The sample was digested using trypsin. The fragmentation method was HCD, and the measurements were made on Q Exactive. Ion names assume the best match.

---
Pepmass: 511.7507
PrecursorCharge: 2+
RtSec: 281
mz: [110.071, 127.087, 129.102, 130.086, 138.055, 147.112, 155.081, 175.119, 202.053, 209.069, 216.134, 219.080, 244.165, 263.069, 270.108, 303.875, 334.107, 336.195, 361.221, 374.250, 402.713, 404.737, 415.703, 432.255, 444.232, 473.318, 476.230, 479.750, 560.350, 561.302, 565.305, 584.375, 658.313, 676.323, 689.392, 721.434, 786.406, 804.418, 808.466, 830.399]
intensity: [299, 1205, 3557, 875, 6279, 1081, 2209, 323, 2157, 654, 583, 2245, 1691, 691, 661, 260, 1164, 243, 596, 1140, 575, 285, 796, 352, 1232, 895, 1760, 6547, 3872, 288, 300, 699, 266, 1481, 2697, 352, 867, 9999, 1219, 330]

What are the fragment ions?
ion	m/z
y1	147.112
y3	374.250
y4	473.318
y5	560.350
y6	689.392
y7	804.418
y7²⁺	402.713
y8²⁺	476.230
b2	219.080
b3	334.107
y1-H2O	129.102
y1-NH3	130.086
y6-H2O²⁺	336.195
y7-H2O	786.406
y8-CH4SO²⁺	444.232
b2-CH4SO	155.081
b3-CH4SO	270.108
prec-CH4SO²⁺	479.750
M[+15.9949]D internal	263.069

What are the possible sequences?
AM[+15.9949]DESVARK
Assignment confidence: very high
Lower-ranked matches: none

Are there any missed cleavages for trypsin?
Missed cleavage count: 1; located after R8.

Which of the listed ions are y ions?
y1, y3, y4, y5, y6, y7 and y8.

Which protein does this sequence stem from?
Retinol dehydrogenase 14 (RDH14, Q9HBH5), residues 315 to 323.

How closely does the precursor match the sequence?
The m/z should be 511.7504 in theory, so the error is +0.6 ppm.